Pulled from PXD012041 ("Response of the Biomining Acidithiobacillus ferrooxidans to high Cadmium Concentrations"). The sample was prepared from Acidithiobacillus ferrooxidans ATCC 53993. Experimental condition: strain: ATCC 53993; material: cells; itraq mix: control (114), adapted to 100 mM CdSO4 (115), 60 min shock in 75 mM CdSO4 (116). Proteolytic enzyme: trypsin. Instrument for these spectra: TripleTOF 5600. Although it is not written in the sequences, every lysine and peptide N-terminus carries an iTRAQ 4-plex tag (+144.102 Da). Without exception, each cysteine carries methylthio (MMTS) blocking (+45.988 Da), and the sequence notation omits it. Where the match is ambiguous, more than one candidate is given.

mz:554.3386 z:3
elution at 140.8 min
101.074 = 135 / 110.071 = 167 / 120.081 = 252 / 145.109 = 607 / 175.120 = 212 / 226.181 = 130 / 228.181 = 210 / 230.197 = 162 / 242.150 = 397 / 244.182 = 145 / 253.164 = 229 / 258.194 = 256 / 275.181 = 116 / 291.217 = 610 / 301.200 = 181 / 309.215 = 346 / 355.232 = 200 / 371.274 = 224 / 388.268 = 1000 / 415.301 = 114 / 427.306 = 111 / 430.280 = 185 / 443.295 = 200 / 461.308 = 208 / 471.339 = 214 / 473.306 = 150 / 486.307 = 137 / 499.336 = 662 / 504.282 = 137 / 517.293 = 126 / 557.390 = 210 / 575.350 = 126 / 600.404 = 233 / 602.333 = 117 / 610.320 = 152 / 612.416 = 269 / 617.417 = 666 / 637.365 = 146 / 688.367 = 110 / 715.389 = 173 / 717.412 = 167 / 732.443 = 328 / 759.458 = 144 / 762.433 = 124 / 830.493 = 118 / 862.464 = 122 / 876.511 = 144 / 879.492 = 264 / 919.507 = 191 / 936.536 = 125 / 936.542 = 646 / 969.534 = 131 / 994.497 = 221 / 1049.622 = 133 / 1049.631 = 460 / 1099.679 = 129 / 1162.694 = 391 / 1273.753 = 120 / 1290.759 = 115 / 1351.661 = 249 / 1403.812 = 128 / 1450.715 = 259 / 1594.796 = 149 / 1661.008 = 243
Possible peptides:
- ILQLLGFDGLKR (confidence 99%)
Elemental formula: C72[13C]6H133N19[15N]2O18
Monoisotopic mass: 1660.0279 Da
Bond coverage: 8 of 11
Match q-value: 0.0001
Peak labels: 120.081 = imm F, 145.109 = cleaved tag, 175.120 = y1, 230.197 = a1, 258.194 = b1, 309.215 = y4^2, 355.232 = internal-LQL, 371.274 = b2, 471.339 = a3, 499.336 = b3, 600.404 = y4-17, 612.416 = b4, 617.417 = y4, 637.365 = y10-17^2, 732.443 = y5, 919.507 = y7-17, 936.536 = y7, 1049.622 = y8, 1162.694 = y9, 1273.753 = y10-17, 1290.759 = y10